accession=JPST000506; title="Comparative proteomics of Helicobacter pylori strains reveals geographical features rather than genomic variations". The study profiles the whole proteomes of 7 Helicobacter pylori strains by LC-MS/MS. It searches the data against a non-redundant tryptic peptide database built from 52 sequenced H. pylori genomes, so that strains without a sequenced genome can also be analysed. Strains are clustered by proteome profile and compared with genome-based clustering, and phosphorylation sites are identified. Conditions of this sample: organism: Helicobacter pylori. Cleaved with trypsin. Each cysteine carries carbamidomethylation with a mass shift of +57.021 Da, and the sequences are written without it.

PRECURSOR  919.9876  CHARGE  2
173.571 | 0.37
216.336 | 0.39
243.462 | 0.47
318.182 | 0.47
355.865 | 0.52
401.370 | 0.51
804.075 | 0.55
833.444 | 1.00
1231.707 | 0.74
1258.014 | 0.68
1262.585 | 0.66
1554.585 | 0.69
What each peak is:
- 833.444: y(9)
- 1231.707: y(13)
Rank 1: AFFNQSVLVSVGGISDAK (possible, 60%); else other (possible, 40%)
Neutral mass: 1837.961 Da